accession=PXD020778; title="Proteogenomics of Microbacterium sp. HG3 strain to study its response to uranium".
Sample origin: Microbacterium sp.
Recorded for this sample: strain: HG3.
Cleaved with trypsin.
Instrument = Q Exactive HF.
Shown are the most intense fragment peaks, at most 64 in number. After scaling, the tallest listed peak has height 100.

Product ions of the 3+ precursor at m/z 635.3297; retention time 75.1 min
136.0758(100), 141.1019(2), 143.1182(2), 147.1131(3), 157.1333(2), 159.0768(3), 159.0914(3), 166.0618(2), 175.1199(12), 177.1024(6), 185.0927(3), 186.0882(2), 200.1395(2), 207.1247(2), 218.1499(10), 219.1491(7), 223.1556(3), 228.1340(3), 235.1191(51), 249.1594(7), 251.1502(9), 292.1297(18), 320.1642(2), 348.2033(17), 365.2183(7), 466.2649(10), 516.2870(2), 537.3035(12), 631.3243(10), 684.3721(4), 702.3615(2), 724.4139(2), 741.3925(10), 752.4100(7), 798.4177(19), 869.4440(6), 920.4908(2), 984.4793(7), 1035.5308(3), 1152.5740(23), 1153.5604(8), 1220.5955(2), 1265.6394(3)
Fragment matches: 147.1131 [y1 +K], 218.1499 [y2 +A], 365.2183 [y3 +F], 466.2649 [y4 +T], 537.3035 [y5 +A], 684.3721 [y6 +F], 741.3925 [y7 +G], 798.4177 [y8 +G], 869.4440 [y9 +A], 984.4793 [y10 +D], 1152.5740 [y12 +PA], 1265.6394 [y13 +L], 292.1297 [b3 +AGY], 320.1642 [b6^2 +LPH], 752.4100 [b7 +L], 920.4908 [b9 +PA], 1035.5308 [b10 +D], 1220.5955 [b13 +AGG], 200.1395 [y2-H2O], 724.4139 [a7], 186.0882 [int AGG], 207.1247 [int PH-CO], 223.1556 [int HL-CO], 235.1191 [int PH], 251.1502 [int HL], 348.2033 [int LPH], 631.3243 [int PHLPAD], 136.0758 [imm(Y)]
Top hit: AGYLPHLPADAGGFATFAK [0.99]
Modified residues: none | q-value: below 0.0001 | Measured neutral mass: 1902.967 Da | Order not shown by the fragments: A1-Y3, L4-H6, P8-A9